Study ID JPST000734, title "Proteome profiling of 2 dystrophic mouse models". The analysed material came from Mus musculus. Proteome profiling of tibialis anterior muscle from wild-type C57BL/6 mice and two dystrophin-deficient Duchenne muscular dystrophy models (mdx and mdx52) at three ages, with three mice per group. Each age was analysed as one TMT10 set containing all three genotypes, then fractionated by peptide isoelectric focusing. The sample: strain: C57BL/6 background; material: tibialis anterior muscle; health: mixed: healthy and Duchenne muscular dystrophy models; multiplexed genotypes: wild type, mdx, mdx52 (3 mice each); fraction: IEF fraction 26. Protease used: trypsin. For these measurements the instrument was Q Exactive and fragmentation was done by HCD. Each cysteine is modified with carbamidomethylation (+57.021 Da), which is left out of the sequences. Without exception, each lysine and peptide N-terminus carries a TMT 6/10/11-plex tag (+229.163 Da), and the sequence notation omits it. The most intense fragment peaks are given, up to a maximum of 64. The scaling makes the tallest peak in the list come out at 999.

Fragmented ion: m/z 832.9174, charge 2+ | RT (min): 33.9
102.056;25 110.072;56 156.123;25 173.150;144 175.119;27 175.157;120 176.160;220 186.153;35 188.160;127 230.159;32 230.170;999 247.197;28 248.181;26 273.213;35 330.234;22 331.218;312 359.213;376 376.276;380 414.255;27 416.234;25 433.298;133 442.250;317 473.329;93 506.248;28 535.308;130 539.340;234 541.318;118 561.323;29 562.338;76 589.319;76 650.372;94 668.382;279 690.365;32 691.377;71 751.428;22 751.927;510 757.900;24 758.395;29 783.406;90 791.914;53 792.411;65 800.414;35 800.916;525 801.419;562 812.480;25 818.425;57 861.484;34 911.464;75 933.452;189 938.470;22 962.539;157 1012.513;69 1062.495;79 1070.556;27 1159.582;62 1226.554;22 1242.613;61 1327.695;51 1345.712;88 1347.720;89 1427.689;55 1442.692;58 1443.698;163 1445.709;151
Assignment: EM[+15.9949]FTQDEYK - 99%
PTMs: oxidation on M2; Molecular formula: C68[13C]8H115N13[15N]2O24S; Calculated monoisotopic mass: 1663.8169 Da; Backbone bonds with an ion: 8 of 8; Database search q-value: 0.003; Observed mass: 1663.820 Da; Order not fixed by the main ion series: none
Explained peaks:
102.056;25[immonium E] 110.072;56[n/a] 156.123;25[n/a] 173.150;144[n/a] 175.119;27[n/a] 175.157;120[n/a] 176.160;220[n/a] 186.153;35[n/a] 188.160;127[n/a] 230.159;32[n/a] 230.170;999[tag ion] 247.197;28[n/a] 248.181;26[n/a] 273.213;35[n/a] 330.234;22[n/a] 331.218;312[a1] 359.213;376[b1] 376.276;380[y1] 414.255;27[n/a] 416.234;25[n/a] 433.298;133[n/a] 442.250;317[b2-CH4SO] 473.329;93[n/a] 506.248;28[b2] 535.308;130[n/a] 539.340;234[y2] 541.318;118[n/a] 561.323;29[n/a] 562.338;76[n/a] 589.319;76[b3-CH4SO] 650.372;94[y3-H2O] 668.382;279[y3] 690.365;32[b4-CH4SO] 691.377;71[n/a] 751.428;22[n/a] 751.927;510[n/a] 757.900;24[n/a] 758.395;29[n/a] 783.406;90[y4] 791.914;53[n/a] 792.411;65[n/a] 800.414;35[n/a] 800.916;525[prec-CH4SO^2+] 801.419;562[prec-CH4SO^2+ isotope] 812.480;25[n/a] 818.425;57[b5-CH4SO] 861.484;34[n/a] 911.464;75[y5] 933.452;189[b6-CH4SO] 938.470;22[n/a] 962.539;157[n/a] 1012.513;69[y6] 1062.495;79[b7-CH4SO] 1070.556;27[n/a] 1159.582;62[y7] 1226.554;22[n/a] 1242.613;61[y8-CH4SO] 1327.695;51[n/a] 1345.712;88[n/a] 1347.720;89[n/a] 1427.689;55[n/a] 1442.692;58[n/a] 1443.698;163[n/a] 1445.709;151[n/a]